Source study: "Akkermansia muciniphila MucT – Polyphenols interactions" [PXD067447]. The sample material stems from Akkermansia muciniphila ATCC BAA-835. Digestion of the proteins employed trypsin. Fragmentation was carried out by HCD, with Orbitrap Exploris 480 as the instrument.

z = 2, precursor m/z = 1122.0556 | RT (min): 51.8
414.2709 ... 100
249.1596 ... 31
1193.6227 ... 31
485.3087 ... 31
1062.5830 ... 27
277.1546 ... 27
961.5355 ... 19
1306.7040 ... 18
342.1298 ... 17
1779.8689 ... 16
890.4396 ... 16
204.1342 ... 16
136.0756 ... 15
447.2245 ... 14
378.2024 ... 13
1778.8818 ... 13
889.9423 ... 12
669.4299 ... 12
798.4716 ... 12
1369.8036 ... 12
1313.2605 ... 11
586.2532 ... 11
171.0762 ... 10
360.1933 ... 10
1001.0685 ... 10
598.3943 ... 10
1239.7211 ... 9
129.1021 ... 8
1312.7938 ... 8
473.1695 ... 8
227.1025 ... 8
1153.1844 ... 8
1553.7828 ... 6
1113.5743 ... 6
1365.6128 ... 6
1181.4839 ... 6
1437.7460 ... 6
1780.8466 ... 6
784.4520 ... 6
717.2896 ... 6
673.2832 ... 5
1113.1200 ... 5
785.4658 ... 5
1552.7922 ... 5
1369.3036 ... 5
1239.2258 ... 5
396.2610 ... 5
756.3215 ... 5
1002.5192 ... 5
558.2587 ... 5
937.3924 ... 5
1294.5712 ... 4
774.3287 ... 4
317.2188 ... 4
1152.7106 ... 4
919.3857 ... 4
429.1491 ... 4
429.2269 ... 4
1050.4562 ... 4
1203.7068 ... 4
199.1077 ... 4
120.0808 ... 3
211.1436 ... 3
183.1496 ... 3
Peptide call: LYTSPEDMLMTYEALAPLGK
Reliability: almost certain
Alternative assignments: none found
PTMs: none | Monoisotopic mass: 2242.0901 Da | Precursor error: +2.9 ppm | Intensity explained: 73% | Cleavages seen: 15 of 19 | Taxon: Akkermansia muciniphila
What each peak is: 129.1021 y1-H2O | 136.0756 immonium Y | 183.1496 internal PL-CO | 199.1077 internal PE-CO | 204.1342 y2 | 211.1436 internal PL | 227.1025 internal PE | 249.1596 a2 | 277.1546 b2 | 317.2188 y3 | 342.1298 internal PED | 360.1933 b3-H2O | 378.2024 b3 | 396.2610 y4-H2O | 414.2709 y4 | 447.2245 b4-H2O | 473.1695 internal PEDM | 485.3087 y5 | 586.2532 internal PEDML | 598.3943 y6 | 669.4299 y7 | 717.2896 internal PEDMLM | 798.4716 y8 | 889.9423 y16^2 | 890.4396 y16^2+i | 919.3857 b8-H2O | 937.3924 b8 | 961.5355 y9 | 1062.5830 y10 | 1193.6227 y11 | 1306.7040 y12 | 1437.7460 y13 | 1778.8818 y16